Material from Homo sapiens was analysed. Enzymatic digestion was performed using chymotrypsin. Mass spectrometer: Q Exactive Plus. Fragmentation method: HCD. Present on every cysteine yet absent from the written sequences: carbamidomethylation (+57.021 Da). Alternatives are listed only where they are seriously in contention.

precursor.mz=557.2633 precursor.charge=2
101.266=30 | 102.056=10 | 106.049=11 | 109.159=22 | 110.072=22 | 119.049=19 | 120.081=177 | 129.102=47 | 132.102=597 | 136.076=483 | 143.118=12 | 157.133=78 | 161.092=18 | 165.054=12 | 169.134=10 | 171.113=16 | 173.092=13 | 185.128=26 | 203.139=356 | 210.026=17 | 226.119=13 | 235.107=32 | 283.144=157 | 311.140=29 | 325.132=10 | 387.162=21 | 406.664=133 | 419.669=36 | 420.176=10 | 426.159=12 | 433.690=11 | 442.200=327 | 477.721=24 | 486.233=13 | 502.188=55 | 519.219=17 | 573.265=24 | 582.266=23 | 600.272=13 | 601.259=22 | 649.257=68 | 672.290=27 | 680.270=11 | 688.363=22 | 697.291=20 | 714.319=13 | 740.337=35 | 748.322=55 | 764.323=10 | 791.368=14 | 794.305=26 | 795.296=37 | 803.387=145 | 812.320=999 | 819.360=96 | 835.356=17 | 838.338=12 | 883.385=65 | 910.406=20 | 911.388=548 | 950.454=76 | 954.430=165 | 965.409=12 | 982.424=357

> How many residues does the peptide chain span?
The peptide has 9 residues.

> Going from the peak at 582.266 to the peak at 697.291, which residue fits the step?
The spacing comes out at 115.025. That corresponds to aspartate (D), residue mass 115.027.

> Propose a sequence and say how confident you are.
YFDRDDVAL
Reliability: 99%
Lower-ranked matches: nothing close

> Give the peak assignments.
132.102  y1
203.139  y2
688.363  y6
803.387  y7
950.454  y8
311.140  b2
582.266  b4
697.291  b5
812.320  b6
406.664  b6^2
911.388  b7
982.424  b8
185.128  y2-H2O
680.270  b5-NH3
794.305  b6-H2O
795.296  b6-NH3
283.144  a2
954.430  a8
143.118  VA-CO internal
171.113  VA internal
387.162  DRD internal
486.233  RDDV internal
502.188  DRDD internal
120.081  F immonium
136.076  Y immonium

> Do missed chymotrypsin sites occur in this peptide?
Count: 2. Location: after Y1 and F2.

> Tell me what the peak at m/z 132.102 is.
m/z 132.102 = y1; the last residue (L), charge 1+.